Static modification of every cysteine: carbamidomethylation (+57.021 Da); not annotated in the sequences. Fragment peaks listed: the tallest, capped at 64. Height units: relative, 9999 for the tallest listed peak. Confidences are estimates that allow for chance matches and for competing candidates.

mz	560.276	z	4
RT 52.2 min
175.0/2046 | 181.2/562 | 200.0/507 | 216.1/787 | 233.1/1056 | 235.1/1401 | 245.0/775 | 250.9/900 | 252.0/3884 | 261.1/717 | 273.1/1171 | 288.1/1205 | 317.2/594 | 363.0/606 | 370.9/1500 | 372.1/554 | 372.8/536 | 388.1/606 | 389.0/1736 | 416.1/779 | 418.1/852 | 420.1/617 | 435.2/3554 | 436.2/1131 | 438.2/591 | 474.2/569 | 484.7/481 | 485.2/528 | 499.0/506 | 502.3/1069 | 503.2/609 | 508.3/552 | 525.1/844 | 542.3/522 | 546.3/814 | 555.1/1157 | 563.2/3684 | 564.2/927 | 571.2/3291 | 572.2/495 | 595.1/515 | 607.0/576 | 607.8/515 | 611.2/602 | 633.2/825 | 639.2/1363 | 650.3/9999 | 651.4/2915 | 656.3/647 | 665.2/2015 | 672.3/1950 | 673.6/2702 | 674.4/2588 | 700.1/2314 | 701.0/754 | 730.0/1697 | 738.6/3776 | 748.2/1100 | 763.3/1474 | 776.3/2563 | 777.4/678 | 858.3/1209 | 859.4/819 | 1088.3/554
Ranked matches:
1. NHHLHHPPSSSDEISQFLR	high, 99%
Mods: none; Termini: one end was not made by the enzyme
What each peak is: 175.0: y1, 235.1: b2-NH3, 252.0: b2, 288.1: y2, 389.0: b3 or b6 2+, 418.1: y3-NH3, 435.2: y3, 436.2: y3 M+1, 474.2: a4, 485.2: b4-NH3, 546.3: y4-NH3, 563.2: y4, 564.2: y4 M+1, 633.2: y5-NH3, 639.2: b5, 650.3: y5, 651.4: y5 M+1, 665.2: b12-NH3 2+ or b12-H2O 2+, 673.6: b12 2+, 738.6: b13 2+, 763.3: y6, 776.3: b6, 777.4: b6 M+1

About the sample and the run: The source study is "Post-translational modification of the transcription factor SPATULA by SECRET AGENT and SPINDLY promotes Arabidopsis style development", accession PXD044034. Sample origin: Arabidopsis thaliana. Recorded for this sample: material: inflorescence. Peptides were produced with trypsin as the protease. Instrument = Orbitrap Fusion; fragmentation = HCD. The fragment scans are low resolution (about ±0.5 m/z).